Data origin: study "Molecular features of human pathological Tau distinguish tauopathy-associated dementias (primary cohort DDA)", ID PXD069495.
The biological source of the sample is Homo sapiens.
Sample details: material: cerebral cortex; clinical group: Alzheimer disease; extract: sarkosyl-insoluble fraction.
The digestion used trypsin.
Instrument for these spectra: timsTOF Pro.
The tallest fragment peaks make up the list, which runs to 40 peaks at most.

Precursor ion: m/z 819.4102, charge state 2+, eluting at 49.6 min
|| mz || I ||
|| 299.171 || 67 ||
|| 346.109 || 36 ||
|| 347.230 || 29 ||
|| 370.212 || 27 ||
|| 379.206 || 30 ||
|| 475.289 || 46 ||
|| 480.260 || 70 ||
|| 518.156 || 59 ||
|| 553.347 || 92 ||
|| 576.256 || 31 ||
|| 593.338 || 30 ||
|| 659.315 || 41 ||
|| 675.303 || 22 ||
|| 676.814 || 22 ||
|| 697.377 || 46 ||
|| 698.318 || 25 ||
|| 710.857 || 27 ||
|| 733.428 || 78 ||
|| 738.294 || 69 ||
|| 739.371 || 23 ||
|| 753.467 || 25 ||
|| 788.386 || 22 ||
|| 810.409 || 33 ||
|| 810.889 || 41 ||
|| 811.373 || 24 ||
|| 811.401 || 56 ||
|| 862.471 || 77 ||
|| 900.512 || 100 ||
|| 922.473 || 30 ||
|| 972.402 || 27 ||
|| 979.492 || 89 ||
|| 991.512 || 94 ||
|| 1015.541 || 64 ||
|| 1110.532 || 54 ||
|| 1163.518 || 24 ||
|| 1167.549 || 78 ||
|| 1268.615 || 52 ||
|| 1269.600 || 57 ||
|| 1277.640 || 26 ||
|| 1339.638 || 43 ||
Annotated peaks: 379.206 y3; 480.260 y4; 593.338 y5; 922.473 y8; 979.492 y9; 1110.532 y10; 1167.549 y11; 1268.615 y12; 1339.638 y13; 299.171 b3; 370.212 b4; 659.315 b7; 710.857 y14-H2O++; 698.318 b8-H2O; 810.409 p-H2O++; 810.889 p-NH3++
Candidates: {"AQVATGMGSNQITFGR": "almost certain, 99%"}
PTMs: none
Formula: C68H112N22O23S
Calculated mass: 1636.7991 Da
Matched intensity: 39%
Bonds covered: 9 of 15
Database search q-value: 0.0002
Protein match: Epsin-2 (EPN2, O95208)
Organism: Homo sapiens
Stretches of unproven order: A1-V3, S9-Q11, F14-R16